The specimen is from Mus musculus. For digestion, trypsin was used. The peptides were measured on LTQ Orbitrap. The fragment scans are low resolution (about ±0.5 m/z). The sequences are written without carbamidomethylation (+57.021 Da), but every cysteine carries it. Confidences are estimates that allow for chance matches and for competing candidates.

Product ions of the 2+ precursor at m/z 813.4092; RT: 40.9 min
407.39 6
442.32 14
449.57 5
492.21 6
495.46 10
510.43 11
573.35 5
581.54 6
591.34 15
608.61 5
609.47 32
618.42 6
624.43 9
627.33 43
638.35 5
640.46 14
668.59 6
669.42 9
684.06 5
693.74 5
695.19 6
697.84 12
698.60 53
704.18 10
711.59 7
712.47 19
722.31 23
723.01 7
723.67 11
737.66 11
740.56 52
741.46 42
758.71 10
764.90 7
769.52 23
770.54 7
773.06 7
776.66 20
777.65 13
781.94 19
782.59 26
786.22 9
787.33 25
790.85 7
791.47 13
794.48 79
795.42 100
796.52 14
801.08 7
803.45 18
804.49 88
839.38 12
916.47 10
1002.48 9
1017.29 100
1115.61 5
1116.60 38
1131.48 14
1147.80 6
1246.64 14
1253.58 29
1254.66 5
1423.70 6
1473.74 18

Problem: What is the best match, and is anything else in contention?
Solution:
1. TTGLHVTEYEDNLK(+6) 99%

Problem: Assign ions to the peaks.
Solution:
y4+ 495.46
y5+ +E 624.43
y6+ +Y 787.33
y7+ +E 916.47
y8+ +T 1017.29
y9+ +V 1116.60
y10+ +H 1253.58
y10++ 627.33
y11++ +L 684.06
y12+ +G 1423.70
y12++ 712.47
b5+ 510.43
b6+ +V 609.47
b8+ +TE 839.38
b9+ +Y 1002.48
b10+ +E 1131.48
b11+ +D 1246.64
b13+ +NL 1473.74
y6-H2O+ 769.52
y10-H2O++ 618.42
b5-H2O+ 492.21
b6-H2O+ 591.34
a6+ 581.54
precursor-H2O++ 804.49
y6-H2O+ isotope 770.54
y10+ isotope 1254.66

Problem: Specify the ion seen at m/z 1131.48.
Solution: m/z 1131.48 is identified as b10+, representing the first 10 residues (TTGLHVTEYE), charge 1+.

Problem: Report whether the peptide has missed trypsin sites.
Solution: No, none.

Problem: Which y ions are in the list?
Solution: y4, y5, y6, y7, y8, y9, y10, y11 and y12.